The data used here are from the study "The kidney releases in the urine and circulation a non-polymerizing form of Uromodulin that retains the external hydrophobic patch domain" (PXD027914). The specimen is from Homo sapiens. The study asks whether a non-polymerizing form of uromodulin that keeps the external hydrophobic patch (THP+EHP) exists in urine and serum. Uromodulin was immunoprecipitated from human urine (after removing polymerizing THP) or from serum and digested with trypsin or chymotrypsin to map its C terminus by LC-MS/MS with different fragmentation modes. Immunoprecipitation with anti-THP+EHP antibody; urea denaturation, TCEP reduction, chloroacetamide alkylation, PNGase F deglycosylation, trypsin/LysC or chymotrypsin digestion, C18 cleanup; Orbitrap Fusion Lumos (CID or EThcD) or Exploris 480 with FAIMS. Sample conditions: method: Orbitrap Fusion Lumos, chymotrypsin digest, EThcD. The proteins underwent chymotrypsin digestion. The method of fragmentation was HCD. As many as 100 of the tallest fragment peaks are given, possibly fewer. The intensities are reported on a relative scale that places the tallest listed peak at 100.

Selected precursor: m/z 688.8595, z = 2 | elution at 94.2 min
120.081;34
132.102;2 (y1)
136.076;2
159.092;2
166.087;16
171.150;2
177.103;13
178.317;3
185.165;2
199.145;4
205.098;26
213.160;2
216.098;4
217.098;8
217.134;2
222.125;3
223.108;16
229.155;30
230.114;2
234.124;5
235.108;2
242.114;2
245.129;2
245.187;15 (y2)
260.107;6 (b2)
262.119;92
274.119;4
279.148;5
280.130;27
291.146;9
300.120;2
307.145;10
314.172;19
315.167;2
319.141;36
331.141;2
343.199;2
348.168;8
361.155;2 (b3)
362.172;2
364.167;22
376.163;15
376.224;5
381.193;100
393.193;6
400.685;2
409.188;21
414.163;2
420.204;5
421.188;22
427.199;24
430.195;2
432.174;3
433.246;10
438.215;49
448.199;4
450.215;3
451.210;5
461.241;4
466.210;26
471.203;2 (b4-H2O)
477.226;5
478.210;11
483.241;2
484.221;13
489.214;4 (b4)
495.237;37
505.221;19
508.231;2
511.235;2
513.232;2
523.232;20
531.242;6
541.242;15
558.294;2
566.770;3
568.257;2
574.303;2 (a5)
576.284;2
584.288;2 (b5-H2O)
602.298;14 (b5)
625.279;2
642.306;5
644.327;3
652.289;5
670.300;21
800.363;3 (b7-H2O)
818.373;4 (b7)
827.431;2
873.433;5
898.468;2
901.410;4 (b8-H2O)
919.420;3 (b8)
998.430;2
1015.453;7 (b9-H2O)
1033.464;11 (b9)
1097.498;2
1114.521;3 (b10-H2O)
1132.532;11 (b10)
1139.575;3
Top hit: MQTQISETNVIL
Confidence: very likely, 90%
Chemical formula: C58H101N15O21S
Theoretical neutral mass: 1375.7017 Da
Matched intensity: 9%
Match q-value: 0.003
Source protein: Keratin, type II cytoskeletal 1 (KRT1, P04264)
Protein positions: 326-337
Observed mass: 1375.704 Da
Specificity: one end was not made by the enzyme
Order not fixed by the main ion series: M1-Q2, S6-E7